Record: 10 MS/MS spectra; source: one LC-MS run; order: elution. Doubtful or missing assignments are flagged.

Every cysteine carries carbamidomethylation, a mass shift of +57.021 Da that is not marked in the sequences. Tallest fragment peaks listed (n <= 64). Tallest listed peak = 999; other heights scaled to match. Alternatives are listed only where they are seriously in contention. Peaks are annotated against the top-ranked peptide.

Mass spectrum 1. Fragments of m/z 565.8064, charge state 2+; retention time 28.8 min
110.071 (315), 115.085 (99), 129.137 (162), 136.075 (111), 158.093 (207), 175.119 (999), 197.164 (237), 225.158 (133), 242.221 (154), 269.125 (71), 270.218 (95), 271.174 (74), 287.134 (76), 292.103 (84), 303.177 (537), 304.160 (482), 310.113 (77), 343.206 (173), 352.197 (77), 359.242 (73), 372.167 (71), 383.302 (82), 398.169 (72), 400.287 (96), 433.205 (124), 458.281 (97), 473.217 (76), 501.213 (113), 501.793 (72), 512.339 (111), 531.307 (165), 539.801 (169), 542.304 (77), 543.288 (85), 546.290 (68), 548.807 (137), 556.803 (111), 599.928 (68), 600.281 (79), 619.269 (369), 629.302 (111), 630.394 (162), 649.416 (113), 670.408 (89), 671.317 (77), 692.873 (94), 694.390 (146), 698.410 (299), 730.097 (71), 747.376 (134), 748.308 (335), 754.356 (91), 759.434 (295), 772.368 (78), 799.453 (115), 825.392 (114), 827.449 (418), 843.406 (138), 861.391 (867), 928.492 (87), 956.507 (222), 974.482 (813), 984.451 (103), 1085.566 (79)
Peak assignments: 175.119 -> y1, 304.160 -> y2, 433.205 -> y3, 619.269 -> y5, 748.308 -> y6, 861.391 -> y7, 974.482 -> y8, 270.218 -> b2, 383.302 -> b3, 512.339 -> b4, 698.410 -> b6, 827.449 -> b7, 956.507 -> b8, 158.093 -> y1-NH3, 287.134 -> y2-NH3, 129.137 -> a1, 242.221 -> a2, 799.453 -> a7, 928.492 -> a8, 556.803 -> precursor-H2O++
Proposed peptide: (me2)-KLLEGEEER
Posterior probability: 0.75
Other contenders: K(me2)LLEGEEER, 0.10
Same sequence; the site is what is uncertain.

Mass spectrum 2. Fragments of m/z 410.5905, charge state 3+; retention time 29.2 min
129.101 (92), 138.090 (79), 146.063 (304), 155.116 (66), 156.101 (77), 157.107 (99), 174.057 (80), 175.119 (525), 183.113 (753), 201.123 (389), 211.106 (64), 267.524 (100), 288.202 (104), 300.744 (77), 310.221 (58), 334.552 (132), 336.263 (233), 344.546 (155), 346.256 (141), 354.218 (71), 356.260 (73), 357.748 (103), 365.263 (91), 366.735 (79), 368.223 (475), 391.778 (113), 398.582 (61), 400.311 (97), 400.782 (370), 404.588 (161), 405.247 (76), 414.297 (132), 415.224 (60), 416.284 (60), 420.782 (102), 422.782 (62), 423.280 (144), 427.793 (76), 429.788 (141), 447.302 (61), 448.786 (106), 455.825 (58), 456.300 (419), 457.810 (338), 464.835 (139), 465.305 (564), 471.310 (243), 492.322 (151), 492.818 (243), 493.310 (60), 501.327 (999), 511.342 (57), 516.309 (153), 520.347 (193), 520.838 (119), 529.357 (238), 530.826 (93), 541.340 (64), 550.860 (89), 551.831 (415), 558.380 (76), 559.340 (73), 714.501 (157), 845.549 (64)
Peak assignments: 175.119 -> y1, 288.202 -> y2, 558.380 -> y4, 714.501 -> y5, 357.748 -> y5++, 414.297 -> y6++, 457.810 -> y7++, 501.327 -> y8++, 334.552 -> y8+++, 550.860 -> y9++, 157.107 -> y1-H2O, 541.340 -> y4-NH3, 492.322 -> y8-H2O++, 492.818 -> y8-NH3++, 211.106 -> b2-H2O, 201.123 -> a2, 404.588 -> precursor-H2O+++
Proposed peptide: EVSSLK(me2)NK(me2)LR
Posterior probability: 0.90
Other contenders: none
Mass error: -0.5 ppm
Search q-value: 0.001
Protein: Myosin-9 (Myh9, Q8VDD5)

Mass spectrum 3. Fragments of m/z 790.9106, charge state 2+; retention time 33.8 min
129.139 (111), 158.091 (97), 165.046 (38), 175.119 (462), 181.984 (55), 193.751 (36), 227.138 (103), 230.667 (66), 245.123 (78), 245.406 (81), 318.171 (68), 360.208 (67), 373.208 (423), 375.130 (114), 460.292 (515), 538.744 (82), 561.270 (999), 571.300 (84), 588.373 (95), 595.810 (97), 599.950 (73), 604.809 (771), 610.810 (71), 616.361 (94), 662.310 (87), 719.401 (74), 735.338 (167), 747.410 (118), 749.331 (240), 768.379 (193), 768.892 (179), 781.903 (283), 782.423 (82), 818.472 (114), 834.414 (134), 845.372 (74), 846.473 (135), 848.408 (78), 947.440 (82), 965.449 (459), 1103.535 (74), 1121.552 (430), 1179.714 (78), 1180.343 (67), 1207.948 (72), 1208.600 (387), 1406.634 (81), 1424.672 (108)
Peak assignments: 175.119 -> y1, 460.292 -> y4, 735.338 -> y6, 834.414 -> y7, 965.449 -> y8, 1208.600 -> y10, 604.809 -> y10++, 1424.672 -> y12, 373.208 -> b3, 616.361 -> b5, 747.410 -> b6, 846.473 -> b7, 1121.552 -> b9, 561.270 -> b9++, 610.810 -> b10++, 158.091 -> y1-NH3, 245.123 -> y2-NH3, 947.440 -> y8-H2O, 595.810 -> y10-H2O++, 1103.535 -> b9-H2O, 129.139 -> a1, 588.373 -> a5, 781.903 -> precursor-H2O++, 375.130 -> int VCD
Proposed peptide: (me2)-KTDSK(me2)MVCDVVSR
Posterior probability: 0.85
Other contenders: none
Mass error: +0.3 ppm
Protein: Guanine nucleotide-binding protein G(o) subunit alpha (Gnao1, P18872)

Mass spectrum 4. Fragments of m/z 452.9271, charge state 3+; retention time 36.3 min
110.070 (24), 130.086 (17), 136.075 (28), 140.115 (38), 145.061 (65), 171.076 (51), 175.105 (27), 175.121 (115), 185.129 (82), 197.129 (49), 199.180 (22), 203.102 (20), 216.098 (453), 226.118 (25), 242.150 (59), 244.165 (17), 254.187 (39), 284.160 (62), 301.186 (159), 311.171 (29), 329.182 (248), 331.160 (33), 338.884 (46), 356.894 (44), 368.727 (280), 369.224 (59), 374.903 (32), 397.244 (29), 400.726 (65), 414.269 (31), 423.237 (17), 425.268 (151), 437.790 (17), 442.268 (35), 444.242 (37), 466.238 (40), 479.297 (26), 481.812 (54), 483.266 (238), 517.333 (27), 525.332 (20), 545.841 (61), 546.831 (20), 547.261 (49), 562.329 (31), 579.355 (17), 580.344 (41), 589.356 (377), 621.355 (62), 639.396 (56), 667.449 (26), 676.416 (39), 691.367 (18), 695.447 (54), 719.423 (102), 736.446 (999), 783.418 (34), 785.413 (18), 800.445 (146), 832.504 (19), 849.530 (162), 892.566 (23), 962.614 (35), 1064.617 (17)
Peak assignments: 175.121 -> y1, 547.261 -> y4, 800.445 -> y6, 400.726 -> y6++, 621.355 -> y11++, 203.102 -> b2, 331.160 -> b4, 444.242 -> b5, 483.266 -> y4-CH4SO, 639.396 -> y5-CH4SO, 736.446 -> y6-CH4SO, 783.418 -> y6-NH3, 368.727 -> y6-CH4SO++, 849.530 -> y7-CH4SO, 962.614 -> y8-CH4SO, 589.356 -> y11-CH4SO++, 397.244 -> b8-NH3++, 175.105 -> a2
Proposed peptide: (me2)-SSGALLPK(me2)PQM(ox)R
Posterior probability: 0.40
Other contenders: none

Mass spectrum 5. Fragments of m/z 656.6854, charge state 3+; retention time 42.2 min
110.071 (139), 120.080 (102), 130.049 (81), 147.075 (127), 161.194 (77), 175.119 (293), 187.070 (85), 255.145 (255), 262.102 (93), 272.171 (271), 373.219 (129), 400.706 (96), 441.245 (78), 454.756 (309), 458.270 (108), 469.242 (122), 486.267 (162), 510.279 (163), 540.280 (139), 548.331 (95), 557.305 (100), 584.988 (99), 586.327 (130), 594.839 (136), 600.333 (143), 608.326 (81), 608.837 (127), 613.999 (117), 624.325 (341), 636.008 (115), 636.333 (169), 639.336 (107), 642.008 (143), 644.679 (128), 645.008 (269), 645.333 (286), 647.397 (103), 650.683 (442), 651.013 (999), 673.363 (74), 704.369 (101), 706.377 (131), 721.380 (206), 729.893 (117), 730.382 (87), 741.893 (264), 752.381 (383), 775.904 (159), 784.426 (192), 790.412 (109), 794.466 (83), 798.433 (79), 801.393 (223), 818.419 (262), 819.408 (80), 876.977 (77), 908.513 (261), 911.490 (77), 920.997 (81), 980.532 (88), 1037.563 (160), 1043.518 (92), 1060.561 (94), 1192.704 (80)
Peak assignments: 175.119 -> y1, 272.171 -> y2, 373.219 -> y3, 510.279 -> y4, 624.325 -> y5, 752.381 -> y6, 908.513 -> y7, 454.756 -> y7++, 1037.563 -> y8, 706.377 -> y11++, 741.893 -> y12++, 876.977 -> y14++, 584.988 -> y14+++, 613.999 -> y15+++, 486.267 -> b4, 557.305 -> b5, 704.369 -> b6, 818.419 -> b7, 1060.561 -> b9, 608.837 -> b10++, 729.893 -> b12++, 798.433 -> b13++, 255.145 -> y2-NH3, 911.490 -> y15-H2O++, 469.242 -> b4-NH3, 540.280 -> b5-NH3, 801.393 -> b7-NH3, 400.706 -> b7-H2O++, 1043.518 -> b9-NH3, 600.333 -> b10-NH3++, 721.380 -> b12-NH3++, 458.270 -> a4, 650.683 -> precursor-H2O+++, 651.013 -> precursor-NH3+++, 110.071 -> imm H, 120.080 -> imm F
Proposed peptide: QSNK(me2)AFNLEK(me2)QNHTPR
Posterior probability: 0.85
Other contenders: none
Mass error: +0.3 ppm
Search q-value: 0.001
Protein: Non-POU domain-containing octamer-binding protein (Nono, Q99K48)

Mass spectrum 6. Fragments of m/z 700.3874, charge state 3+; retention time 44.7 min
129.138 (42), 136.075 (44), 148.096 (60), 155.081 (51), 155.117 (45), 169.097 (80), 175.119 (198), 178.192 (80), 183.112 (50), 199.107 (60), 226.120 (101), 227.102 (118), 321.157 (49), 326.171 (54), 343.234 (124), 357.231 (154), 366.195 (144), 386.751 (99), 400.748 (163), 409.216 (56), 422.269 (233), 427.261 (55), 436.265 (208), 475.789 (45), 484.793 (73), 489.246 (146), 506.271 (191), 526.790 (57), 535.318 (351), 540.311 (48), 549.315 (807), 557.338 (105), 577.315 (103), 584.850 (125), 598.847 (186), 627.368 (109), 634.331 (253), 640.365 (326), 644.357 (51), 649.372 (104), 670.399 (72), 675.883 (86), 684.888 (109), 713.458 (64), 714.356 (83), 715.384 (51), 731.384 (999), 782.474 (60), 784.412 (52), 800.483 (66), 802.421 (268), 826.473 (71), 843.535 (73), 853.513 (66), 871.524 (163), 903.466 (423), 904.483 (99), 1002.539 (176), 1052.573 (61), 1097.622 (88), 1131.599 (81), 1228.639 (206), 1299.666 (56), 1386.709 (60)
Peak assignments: 175.119 -> y1, 409.216 -> y3, 506.271 -> y4, 577.315 -> y5, 634.331 -> y6, 731.384 -> y7, 366.195 -> y7++, 802.421 -> y8, 903.466 -> y9, 1002.539 -> y10, 1228.639 -> y12, 1299.666 -> y13, 1386.709 -> y14, 557.338 -> b5, 713.458 -> b6, 357.231 -> b6++, 800.483 -> b7, 400.748 -> b7++, 871.524 -> b8, 436.265 -> b8++, 484.793 -> b9++, 1097.622 -> b10, 549.315 -> b10++, 598.847 -> b11++, 649.372 -> b12++, 684.888 -> b13++, 321.157 -> y2-NH3, 489.246 -> y4-NH3, 714.356 -> y7-NH3, 540.311 -> b5-NH3, 782.474 -> b7-H2O, 853.513 -> b8-H2O, 427.261 -> b8-H2O++, 475.789 -> b9-H2O++, 640.365 -> b12-H2O++, 675.883 -> b13-H2O++, 129.138 -> a1, 843.535 -> a8, 155.081 -> int PG, 169.097 -> int AP, 199.107 -> int PE-CO, 226.120 -> int APG, 227.102 -> int PE, 326.171 -> int PEV, 136.075 -> imm Y
Proposed peptide: (me2)-KALSEK(me2)SAPEVTAPGAPAYR
Posterior probability: 0.90
Other contenders: none
Mass error: -0.9 ppm
Protein: Unconventional myosin-Va (Myo5a, Q99104)

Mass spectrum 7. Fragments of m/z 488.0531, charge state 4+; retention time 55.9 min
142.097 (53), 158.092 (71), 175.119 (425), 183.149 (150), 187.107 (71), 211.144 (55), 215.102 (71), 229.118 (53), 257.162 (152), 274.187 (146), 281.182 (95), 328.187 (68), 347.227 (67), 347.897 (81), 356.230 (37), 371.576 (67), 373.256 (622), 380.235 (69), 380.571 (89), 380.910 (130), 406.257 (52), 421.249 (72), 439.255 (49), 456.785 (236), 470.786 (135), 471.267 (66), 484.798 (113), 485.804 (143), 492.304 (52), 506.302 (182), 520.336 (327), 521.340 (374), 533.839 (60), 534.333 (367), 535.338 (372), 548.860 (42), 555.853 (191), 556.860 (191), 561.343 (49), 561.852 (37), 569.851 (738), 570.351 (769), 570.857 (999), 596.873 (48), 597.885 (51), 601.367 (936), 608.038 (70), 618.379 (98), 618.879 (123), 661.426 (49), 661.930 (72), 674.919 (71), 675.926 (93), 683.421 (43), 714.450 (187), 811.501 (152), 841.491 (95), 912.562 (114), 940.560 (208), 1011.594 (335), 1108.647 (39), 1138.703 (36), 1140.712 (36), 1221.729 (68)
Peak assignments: 175.119 -> y1, 274.187 -> y2, 373.256 -> y3, 601.367 -> y5, 714.450 -> y6, 811.501 -> y7, 406.257 -> y7++, 570.351 -> y11++, 608.038 -> y17+++, 484.798 -> b9++, 534.333 -> b10++, 1138.703 -> b11, 569.851 -> b11++, 380.235 -> b11+++, 618.379 -> b12++, 674.919 -> b13++, 158.092 -> y1-NH3, 257.162 -> y2-NH3, 356.230 -> y3-NH3, 561.343 -> b11-NH3++, 183.149 -> int PI-CO, 187.107 -> int DV-CO, 211.144 -> int PI, 215.102 -> int DV, 229.118 -> int ID, 328.187 -> int IDV, 439.255 -> int PIID, 380.571 -> b11+++ isotope, 570.857 -> y11++ isotope, 618.879 -> b12++ isotope
Proposed peptide: (me2)-VNAAK(me2)NK(me2)TGVAPIIDVVR
Posterior probability: 0.90
Other contenders: none
Mass error: -0.0 ppm
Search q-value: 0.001
Protein: Large ribosomal subunit protein uL15 (Rpl27a, P14115)

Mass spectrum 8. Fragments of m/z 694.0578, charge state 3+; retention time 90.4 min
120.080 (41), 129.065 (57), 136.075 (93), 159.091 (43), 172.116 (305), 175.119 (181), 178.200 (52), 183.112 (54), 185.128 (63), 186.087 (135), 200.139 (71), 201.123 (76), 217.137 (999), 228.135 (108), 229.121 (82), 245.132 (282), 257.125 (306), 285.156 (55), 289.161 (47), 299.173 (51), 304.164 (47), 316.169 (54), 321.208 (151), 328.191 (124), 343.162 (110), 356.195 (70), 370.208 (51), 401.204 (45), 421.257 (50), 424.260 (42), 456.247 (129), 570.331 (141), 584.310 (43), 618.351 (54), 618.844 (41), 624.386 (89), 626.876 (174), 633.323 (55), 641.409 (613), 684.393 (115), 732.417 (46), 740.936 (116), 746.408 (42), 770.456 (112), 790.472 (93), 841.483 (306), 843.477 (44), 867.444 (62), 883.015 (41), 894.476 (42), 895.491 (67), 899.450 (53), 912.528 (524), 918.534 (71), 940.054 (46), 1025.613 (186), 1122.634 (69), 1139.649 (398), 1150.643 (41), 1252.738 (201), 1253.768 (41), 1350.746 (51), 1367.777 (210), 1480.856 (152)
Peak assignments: 175.119 -> y1, 289.161 -> y2, 641.409 -> y5, 321.208 -> y5++, 770.456 -> y6, 841.483 -> y7, 421.257 -> y7++, 912.528 -> y8, 1025.613 -> y9, 1139.649 -> y10, 570.331 -> y10++, 1252.738 -> y11, 626.876 -> y11++, 1367.777 -> y12, 684.393 -> y12++, 1480.856 -> y13, 740.936 -> y13++, 790.472 -> y14++, 883.015 -> y16++, 918.534 -> y17++, 245.132 -> b2, 316.169 -> b3, 624.386 -> y5-NH3, 895.491 -> y8-NH3, 1122.634 -> y10-NH3, 618.351 -> y11-NH3++, 1350.746 -> y12-NH3, 732.417 -> y13-NH3++, 1150.643 -> b11-H2O, 217.137 -> a2, 129.065 -> int AG, 185.128 -> int IA, 186.087 -> int GQ, 200.139 -> int QV-CO, 201.123 -> int LD-CO, 228.135 -> int QV, 229.121 -> int LD, 257.125 -> int AGQ, 285.156 -> int GQV, 299.173 -> int NLA, 343.162 -> int DIN, 356.195 -> int AGQV, 370.208 -> int IAGQ, 456.247 -> int QVLD
Proposed peptide: MIAGQVLDINLAAEPK(me2)VNR
Posterior probability: 0.85
Other contenders: none
Mass error: +0.3 ppm
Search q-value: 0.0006
Protein: Heterogeneous nuclear ribonucleoproteins C1/C2 (Hnrnpc, Q9Z204)

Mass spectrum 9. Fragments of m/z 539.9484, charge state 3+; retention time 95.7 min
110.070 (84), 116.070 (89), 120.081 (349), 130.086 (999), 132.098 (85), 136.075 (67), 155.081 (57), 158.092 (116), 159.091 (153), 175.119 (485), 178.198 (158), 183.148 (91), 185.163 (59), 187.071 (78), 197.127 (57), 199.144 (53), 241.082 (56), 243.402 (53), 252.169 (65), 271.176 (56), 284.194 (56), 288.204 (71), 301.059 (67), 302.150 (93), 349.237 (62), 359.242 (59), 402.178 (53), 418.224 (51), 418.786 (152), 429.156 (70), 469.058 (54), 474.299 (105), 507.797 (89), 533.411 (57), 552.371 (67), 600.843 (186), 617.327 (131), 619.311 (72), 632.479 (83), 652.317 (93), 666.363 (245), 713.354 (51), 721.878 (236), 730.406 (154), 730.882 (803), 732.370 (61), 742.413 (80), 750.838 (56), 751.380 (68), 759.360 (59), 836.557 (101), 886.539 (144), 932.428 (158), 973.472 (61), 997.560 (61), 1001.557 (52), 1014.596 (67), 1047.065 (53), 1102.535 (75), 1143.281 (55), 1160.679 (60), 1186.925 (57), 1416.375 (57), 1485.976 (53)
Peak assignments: 175.119 -> y1, 359.242 -> y3, 617.327 -> y5, 730.406 -> y6, 886.539 -> y7, 1014.596 -> y8, 507.797 -> y8++, 600.843 -> y9++, 666.363 -> y10++, 730.882 -> y11++, 158.092 -> y1-NH3, 721.878 -> y11-H2O++, 713.354 -> b11-H2O++, 130.086 -> a1, 159.091 -> imm W
Proposed peptide: (me2)-EEMWQK(me2)IEELAR
Posterior probability: 0.90
Other contenders: none
Mass error: +0.1 ppm
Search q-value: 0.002
Protein: Serine/threonine-protein phosphatase 2A 56 kDa regulatory subunit (Ppp2r5d, Q7TNL5)

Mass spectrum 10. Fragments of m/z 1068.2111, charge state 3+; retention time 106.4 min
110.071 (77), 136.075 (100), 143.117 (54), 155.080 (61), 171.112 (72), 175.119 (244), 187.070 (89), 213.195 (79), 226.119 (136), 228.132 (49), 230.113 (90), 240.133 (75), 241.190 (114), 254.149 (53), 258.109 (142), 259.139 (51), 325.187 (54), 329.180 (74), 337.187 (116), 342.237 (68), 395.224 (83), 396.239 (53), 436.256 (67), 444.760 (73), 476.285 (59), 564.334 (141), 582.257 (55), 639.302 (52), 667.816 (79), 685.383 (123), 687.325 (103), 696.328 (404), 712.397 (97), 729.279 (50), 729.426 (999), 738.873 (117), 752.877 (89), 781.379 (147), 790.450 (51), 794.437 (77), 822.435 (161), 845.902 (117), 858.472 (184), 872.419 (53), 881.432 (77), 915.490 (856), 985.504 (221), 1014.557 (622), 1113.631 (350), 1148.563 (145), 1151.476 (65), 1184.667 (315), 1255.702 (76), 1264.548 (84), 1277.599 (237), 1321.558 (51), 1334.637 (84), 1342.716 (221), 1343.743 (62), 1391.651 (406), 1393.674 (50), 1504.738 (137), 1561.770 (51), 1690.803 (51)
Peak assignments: no assignments
Proposed peptide: unknown

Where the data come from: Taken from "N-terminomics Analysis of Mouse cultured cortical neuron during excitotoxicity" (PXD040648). Source species: Mus musculus. Sample details: strain: C57BL/6; material: primary cortical neurons (embryonic, 7 days in vitro); medium: neurobasal medium with B27; extract: N-terminal peptide enrichment (TAILS); fraction: fraction 2. Proteolysis was carried out with trypsin. Fragmentation was carried out by HCD, with LTQ Orbitrap as the instrument.